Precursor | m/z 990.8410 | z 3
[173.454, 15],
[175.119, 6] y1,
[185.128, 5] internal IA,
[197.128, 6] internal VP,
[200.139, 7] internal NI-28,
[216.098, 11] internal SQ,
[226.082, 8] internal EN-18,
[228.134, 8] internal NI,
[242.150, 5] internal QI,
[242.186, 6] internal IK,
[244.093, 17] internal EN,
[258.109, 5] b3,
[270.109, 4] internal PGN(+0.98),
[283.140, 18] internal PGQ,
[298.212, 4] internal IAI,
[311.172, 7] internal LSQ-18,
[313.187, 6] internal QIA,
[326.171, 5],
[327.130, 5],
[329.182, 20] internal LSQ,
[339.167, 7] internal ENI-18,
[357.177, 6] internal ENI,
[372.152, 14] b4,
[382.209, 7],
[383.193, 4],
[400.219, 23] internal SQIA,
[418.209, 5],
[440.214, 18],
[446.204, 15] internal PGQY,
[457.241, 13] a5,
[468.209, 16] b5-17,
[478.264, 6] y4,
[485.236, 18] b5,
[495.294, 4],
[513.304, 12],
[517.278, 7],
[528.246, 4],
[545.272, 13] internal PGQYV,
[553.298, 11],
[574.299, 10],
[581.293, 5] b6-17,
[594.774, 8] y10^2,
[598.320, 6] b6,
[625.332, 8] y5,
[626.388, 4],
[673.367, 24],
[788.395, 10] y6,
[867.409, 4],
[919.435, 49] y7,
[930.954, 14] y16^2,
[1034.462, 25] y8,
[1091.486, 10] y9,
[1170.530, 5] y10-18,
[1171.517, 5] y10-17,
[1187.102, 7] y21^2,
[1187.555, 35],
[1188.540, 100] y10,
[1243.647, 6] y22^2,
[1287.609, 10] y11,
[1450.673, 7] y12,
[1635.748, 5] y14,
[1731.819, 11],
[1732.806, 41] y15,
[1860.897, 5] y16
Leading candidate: GAENILSQIAIKPGQYVPGN(+0.98)MYFTTTR, 99%
Chemical formula: C133H208N34O41S; Calculated monoisotopic mass: 2969.4957 Da; Precursor mass error: +1.8 ppm; Explained intensity: 76%; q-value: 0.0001; From protein: Tyrosine phenol-lyase (tpl, Q8RHM6); Species: Fusobacterium nucleatum; Order not shown by the fragments: G1-E3, S7-I11, G14-Q15

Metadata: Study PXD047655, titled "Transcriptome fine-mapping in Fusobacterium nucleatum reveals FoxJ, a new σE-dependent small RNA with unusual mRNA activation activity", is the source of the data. This sample is of Fusobacterium nucleatum subsp. nucleatum ATCC 23726 origin. The sample: strain: ATCC 23726; material: cells; genome: NZ_CP028109.1. The enzyme used for digestion was trypsin. The instrument in this experiment was Orbitrap Fusion; ions were fragmented by HCD.